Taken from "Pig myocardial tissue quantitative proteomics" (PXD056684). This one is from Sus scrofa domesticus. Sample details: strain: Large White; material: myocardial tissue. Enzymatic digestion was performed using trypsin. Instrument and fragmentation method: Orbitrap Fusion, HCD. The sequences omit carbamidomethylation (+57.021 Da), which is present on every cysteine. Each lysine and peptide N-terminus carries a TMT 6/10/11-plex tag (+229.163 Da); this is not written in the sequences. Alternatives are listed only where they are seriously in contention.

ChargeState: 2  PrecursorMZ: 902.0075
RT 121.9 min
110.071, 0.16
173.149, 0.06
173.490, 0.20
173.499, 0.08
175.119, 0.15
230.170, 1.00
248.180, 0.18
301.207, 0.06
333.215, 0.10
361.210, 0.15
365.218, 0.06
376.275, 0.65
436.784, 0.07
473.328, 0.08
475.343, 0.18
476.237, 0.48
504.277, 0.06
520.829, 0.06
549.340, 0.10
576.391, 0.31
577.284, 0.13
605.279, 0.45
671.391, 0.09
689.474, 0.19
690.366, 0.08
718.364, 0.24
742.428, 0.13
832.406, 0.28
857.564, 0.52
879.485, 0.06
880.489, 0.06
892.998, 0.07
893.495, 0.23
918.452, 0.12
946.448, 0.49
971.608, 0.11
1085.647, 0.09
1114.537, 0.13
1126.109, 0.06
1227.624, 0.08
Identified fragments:
- y1, 376.275
- y2, 475.343
- y3, 576.391
- y4, 689.474
- y6, 857.564
- y7, 971.608
- y8, 1085.647
- b1, 361.210
- b2, 476.237
- b3, 605.279
- b4, 718.364
- b5, 832.406
- b6, 946.448
- b8, 1114.537
- b9, 1227.624
- a1, 333.215
- a3, 577.284
- a4, 690.366
- a6, 918.452
- parent-H2O++, 892.998
- parent-NH3++, 893.495
- intact tag, 230.170
Assignment: MDEINNPALTVK
Match probability: 99%
Molecular formula: C73[13C]8H137N17[15N]2O24S | Calculated mass: 1802.0014 Da | Observed mass: 1802.000 Da | Cleavage: one end was not made by the enzyme | Order taken from the database: P7-A8